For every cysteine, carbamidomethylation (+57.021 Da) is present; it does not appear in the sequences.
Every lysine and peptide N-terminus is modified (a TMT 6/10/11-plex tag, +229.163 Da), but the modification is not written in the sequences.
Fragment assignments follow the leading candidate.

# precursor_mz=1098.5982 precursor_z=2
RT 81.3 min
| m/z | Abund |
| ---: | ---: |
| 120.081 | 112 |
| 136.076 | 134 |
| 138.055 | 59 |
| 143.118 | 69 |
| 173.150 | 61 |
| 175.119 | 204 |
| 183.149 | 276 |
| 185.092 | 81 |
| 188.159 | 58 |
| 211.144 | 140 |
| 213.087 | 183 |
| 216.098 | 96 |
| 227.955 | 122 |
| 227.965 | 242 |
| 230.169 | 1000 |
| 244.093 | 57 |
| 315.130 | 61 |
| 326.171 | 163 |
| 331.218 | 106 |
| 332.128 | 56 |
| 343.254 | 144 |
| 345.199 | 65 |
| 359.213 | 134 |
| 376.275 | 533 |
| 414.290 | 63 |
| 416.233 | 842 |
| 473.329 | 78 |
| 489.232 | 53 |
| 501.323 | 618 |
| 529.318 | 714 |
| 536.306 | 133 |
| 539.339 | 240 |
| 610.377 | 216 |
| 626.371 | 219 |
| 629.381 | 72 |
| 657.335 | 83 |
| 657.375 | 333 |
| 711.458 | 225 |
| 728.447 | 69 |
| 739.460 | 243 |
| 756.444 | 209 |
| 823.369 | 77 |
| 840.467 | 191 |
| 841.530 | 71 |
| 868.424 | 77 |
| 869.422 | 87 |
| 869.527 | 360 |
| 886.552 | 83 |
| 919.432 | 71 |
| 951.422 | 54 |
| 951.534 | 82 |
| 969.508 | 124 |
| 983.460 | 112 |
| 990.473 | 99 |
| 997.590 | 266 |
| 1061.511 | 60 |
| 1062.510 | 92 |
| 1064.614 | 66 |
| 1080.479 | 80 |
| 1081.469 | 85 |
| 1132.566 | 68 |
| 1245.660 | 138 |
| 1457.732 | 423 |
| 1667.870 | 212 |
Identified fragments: {"y1 +K": 376.275, "y2 +Y": 539.339, "y3 +A": 610.377, "y5 +TE": 840.467, "y6 +E": 969.508, "y7 +Y": 1132.566, "y8 +L": 1245.660, "y10 +PD": 1457.732, "y12 +PI": 1667.870, "b1 +E": 359.213, "b2 +G": 416.233, "b3 +I": 529.318, "b4 +P": 626.371, "b5 +I": 739.460, "b7 +PD": 951.534, "b8 +L": 1064.614, "a1": 331.218, "a3": 501.323, "a5": 711.458, "int IP-CO": 183.149, "int PD-CO": 185.092, "int IP": 211.144, "int PD": 213.087, "int IPD": 326.171, "int PDLY": 489.232, "int PIPDL": 536.306, "Y immonium": 136.076, "tag ion": 230.169}
Best candidate: EGIPIPDLYETEAYK (confidence 99%)
Calculated monoisotopic mass: 2195.1767 Da
Intensity explained: 65%
From protein: SD01848p (CPT2, Q8MQY1)
Residues: 602-616
Observed mass: 2195.182 Da
Order not shown by the fragments: P6-D7, T11-E12

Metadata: Biological source: Drosophila melanogaster. Sample conditions: material: embryos; time: 18-24 h after egg laying; extract: anti-HA immunoprecipitation; mixed conditions: BRWD3-HA IP and Oregon-R control IP, 3 replicates each. The digest was prepared with trypsin. Setup: Orbitrap Fusion, HCD.